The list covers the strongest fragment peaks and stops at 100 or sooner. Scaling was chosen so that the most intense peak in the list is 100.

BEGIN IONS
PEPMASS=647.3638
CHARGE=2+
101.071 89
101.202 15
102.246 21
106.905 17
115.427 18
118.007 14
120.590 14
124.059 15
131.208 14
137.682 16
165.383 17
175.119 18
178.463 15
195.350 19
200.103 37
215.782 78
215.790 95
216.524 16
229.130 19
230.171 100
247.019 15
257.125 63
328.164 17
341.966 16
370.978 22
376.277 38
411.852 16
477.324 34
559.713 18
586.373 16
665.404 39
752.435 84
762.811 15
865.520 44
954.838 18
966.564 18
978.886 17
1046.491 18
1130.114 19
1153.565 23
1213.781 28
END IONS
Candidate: GAQATLSSTTK[TMT6plex], very high
Modifications: a TMT 6/10/11-plex tag on K11
Molecular formula: C51[13C]4H97N14[15N]O20
Precursor mass error: -0.6 ppm
Share of listed intensity explained: 45%
Bonds covered: 7 of 10
Source protein: Protein flightless-1 homolog (FLII, Q13045)
Observed mass: 1292.713 Da
Order not shown by the fragments: G1-Q3, S8-T9
Fragment annotation:
a2 101.071
a3 229.130
whole tag 230.171
b3 257.125
b4 328.164
y1 376.277
y2 477.324
y4 665.404
y5 752.435
y6 865.520
y7 966.564

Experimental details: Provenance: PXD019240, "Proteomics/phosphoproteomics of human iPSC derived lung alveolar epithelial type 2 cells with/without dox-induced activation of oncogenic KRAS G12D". The sample was obtained from Homo sapiens. Recorded for this sample: strain: iPSC line with NKX2-1 GFP and SFTPC tdTomato reporters; material: iPSC-derived alveolar epithelial type 2 cells; genotype: doxycycline-inducible KRAS G12D in AAVS1; extract: whole proteome; tmt mix: doxycycline vs vehicle. Digestion protease: trypsin. The measurements were made on Q Exactive HF-X. Processing: isotope clusters collapsed and converted to charge 1; other peaks left as measured.